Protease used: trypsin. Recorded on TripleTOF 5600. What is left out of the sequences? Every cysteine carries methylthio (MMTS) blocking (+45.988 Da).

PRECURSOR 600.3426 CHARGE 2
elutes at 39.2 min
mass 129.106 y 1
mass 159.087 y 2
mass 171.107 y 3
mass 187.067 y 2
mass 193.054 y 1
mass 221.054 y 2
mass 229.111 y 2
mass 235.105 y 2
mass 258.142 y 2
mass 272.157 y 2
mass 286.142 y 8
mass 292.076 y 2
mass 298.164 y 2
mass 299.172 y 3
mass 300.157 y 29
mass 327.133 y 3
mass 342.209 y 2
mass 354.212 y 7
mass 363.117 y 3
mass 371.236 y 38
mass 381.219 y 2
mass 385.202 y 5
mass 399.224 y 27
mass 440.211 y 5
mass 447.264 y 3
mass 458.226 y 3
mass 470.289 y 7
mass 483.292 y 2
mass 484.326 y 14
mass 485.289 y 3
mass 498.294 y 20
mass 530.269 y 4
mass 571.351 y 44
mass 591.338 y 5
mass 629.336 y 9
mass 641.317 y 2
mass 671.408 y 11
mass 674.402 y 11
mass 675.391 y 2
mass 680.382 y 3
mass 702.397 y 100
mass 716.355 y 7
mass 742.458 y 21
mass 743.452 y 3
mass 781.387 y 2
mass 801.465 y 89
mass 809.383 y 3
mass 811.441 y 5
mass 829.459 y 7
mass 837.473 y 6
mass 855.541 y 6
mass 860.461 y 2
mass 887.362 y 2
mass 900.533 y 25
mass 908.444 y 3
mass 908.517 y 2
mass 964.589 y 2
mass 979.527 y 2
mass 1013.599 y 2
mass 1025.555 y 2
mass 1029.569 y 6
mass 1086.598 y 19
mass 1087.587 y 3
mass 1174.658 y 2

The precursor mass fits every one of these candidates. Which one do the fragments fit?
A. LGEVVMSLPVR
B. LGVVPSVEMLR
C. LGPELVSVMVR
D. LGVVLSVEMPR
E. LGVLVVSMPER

Final answer: A, LGEVVMSLPVR.

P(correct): 99%
Matched peaks:
171.107 b2
187.067 int. GE
272.157 a3
286.142 int. GEV
300.157 b3
354.212 y3-NH3
371.236 y3
381.219 b4-H2O
385.202 int. GEVV
399.224 b4
484.326 y4
498.294 b5
571.351 y5
591.338 p-H2O^2+
629.336 b6
702.397 y6
716.355 b7
801.465 y7
811.441 b8-H2O
829.459 b8
900.533 y8
908.517 b9-H2O
1025.555 b10
1029.569 y9
1086.598 y10
1087.587 y10 isotope